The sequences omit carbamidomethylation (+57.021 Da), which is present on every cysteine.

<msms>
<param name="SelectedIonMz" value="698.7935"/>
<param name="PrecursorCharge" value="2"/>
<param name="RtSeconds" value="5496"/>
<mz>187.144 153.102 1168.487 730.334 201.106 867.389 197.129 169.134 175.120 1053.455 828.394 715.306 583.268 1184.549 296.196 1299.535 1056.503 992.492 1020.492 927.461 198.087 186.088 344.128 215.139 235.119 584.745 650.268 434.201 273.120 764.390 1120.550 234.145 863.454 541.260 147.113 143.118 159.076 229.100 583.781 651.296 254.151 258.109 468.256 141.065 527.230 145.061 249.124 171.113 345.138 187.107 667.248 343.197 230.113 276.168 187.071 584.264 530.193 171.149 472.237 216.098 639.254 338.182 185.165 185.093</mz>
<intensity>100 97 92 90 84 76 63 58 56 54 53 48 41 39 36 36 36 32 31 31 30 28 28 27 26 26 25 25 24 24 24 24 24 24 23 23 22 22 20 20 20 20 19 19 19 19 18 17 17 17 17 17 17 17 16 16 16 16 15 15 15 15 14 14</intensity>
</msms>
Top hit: PMDGEHFCFTR - 99%
Precursor error: +1.8 ppm | Bonds covered: 8 of 10 | From protein: Aldehyde dehydrogenase X, mitochondrial (Aldh1b1, Q66HF8) | Protein positions: 164-174 | Taxon: Rattus norvegicus | Observed mass: 1395.572 Da | Termini: one end was not made by the enzyme
What each peak is: y9 = 1168.487, y5 = 730.334, a2 = 201.106, y6 = 867.389, y1 = 175.120, y8 = 1053.455, y4 = 583.268, y10 = 1299.535, b3 = 344.128, y9++ = 584.745, y10++ = 650.268, y6++ = 434.201, b2 = 229.100, y8++ = 527.230, b6 = 667.248, y2 = 276.168, b5 = 530.193, a6 = 639.254

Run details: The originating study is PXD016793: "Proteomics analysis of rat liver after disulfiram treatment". Species sampled: Rattus norvegicus. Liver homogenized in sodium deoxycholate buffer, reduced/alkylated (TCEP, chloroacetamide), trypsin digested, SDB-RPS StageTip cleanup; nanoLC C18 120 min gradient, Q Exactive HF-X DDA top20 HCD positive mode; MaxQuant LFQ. Recorded for this sample: strain: Sprague-Dawley; material: liver; treatment: none (standard diet alone); dose: 0 mg/kg body weight; medium: standard diet; time: 12 weeks. Proteins were proteolysed with trypsin. The spectra were recorded with HCD fragmentation.